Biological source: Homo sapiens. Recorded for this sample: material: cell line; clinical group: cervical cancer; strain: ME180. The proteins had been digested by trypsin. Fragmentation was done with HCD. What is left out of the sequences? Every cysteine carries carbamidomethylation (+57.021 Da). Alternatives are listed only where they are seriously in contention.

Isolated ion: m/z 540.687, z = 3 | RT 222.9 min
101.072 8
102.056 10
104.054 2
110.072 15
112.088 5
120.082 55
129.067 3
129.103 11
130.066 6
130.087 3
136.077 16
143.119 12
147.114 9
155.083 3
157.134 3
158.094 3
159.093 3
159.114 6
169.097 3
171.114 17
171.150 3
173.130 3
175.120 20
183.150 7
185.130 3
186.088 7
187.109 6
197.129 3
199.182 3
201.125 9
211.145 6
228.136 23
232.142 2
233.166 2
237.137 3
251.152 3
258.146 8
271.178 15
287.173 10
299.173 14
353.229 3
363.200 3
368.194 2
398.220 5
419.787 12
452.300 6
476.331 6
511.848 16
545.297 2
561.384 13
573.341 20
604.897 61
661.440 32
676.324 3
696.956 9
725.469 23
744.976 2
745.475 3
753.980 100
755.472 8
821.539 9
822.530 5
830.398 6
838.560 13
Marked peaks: 175.12 (y1), 838.56 (y7), 419.79 (y7++), 476.33 (y8++), 511.85 (y9++), 561.38 (y10++), 604.90 (y11++), 661.44 (y12++), 696.96 (y13++), 725.47 (y14++), 753.98 (y15++), 171.11 (b2), 228.14 (b3), 299.17 (b4), 158.09 (y1-NH3), 821.54 (y7-NH3), 744.98 (y15-H2O++), 745.48 (y15-NH3++), 143.12 (a2), 271.18 (a4), 101.07 (int GA-CO), 129.07 (int GA), 157.13 (int AL-CO), 159.11 (int SV-CO), 169.10 (int PA), 173.13 (int LS-CO), 183.15 (int LP-CO), 185.13 (int AL), 186.09 (int GGA), 187.11 (int SV), 201.13 (int LS), 211.15 (int LP), 258.15 (int SVA), 112.09 (R-NH3 immonium)
Best match: IGGALSVALPALLLRR
Est. probability: 99%
Formula: C74H134N22O18
Theoretical neutral mass: 1619.0246 Da
Intensity explained: 68%
Bonds covered: 10 of 15